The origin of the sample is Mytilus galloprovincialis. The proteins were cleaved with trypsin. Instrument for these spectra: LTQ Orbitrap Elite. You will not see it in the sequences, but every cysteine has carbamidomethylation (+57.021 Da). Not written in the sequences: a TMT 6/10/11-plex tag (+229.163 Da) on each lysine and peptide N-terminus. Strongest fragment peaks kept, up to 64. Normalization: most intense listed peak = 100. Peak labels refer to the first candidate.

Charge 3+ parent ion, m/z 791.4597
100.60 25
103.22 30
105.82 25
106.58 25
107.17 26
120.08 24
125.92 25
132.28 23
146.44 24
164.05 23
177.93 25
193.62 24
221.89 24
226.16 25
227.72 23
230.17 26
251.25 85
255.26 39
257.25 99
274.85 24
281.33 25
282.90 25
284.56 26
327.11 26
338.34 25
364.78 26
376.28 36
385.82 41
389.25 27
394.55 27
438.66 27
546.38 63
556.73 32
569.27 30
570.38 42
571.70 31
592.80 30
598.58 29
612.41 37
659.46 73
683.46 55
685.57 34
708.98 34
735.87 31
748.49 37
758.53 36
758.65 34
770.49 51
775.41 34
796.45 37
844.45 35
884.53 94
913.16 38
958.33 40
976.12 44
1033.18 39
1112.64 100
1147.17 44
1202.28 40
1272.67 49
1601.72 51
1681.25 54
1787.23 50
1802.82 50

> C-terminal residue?
Lysine, written K.

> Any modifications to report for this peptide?
No, there is none to report.

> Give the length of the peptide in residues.
Residues: 17.

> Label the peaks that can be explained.
376.28 [y1 +K], 546.38 [y3 +GI], 659.46 [y4 +I], 758.53 [y5 +V], 570.38 [b3 +LNI], 683.46 [b4 +I], 770.49 [b5 +S], 884.53 [b6 +N], 1112.64 [b8 +LD], 1272.67 [b9 +C], 230.17 [whole tag]

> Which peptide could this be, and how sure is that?
LNIISNLDCVNEVIGIK
Probability: 99%

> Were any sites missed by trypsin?
No.

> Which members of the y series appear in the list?
y1, y3, y4 and y5.

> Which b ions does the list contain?
b3, b4, b5, b6, b8 and b9.